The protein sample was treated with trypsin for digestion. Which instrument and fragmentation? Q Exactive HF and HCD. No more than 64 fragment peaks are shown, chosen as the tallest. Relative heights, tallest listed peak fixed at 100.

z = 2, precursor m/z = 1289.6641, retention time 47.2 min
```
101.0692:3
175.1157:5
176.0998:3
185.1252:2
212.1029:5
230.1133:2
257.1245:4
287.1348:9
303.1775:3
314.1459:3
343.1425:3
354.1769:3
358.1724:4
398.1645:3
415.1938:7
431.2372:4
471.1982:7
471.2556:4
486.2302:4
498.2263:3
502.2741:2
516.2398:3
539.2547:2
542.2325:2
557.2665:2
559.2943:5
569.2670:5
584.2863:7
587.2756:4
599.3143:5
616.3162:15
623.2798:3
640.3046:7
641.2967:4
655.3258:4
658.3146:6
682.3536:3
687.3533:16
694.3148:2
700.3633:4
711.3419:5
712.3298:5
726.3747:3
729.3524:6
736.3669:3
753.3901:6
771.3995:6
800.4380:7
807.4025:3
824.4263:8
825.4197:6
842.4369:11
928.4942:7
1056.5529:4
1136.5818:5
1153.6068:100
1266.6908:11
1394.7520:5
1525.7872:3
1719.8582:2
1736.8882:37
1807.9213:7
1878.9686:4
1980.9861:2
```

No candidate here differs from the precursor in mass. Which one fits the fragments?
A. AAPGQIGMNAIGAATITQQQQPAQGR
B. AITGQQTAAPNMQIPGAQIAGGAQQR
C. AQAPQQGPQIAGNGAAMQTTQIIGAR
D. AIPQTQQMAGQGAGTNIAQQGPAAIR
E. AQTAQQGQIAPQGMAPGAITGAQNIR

It is B, AITGQQTAAPNMQIPGAQIAGGAQQR.

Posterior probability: 0.99
Interpreted peaks:
y12: 1153.6068
y17: 1736.8882
y7: 687.3533
y6: 616.3162
b9: 842.4369
y13: 1266.6908
int(TGQ): 287.1348
b9-H2O: 824.4263
y8: 800.4380
y18: 1807.9213
int(PNMQ): 471.1982
y9: 928.4942
int(TGQQ): 415.1938
int(PNMQI): 584.2863
b8-H2O: 753.3901
b8: 771.3995
y12-NH3: 1136.5818
b6: 599.3143
y14: 1394.7520
int(PN): 212.1029
y5: 559.2943
b7: 700.3633
int(QQ): 257.1245
y3: 431.2372
b5: 471.2556
int(QQT): 358.1724
y19: 1878.9686
y11: 1056.5529
y2: 303.1775
int(AAPN): 354.1769
b7-H2O: 682.3536
y15: 1525.7872
int(GQQ): 314.1459
int(PNM): 343.1425
int(QT): 230.1133
y4: 502.2741
y17-NH3: 1719.8582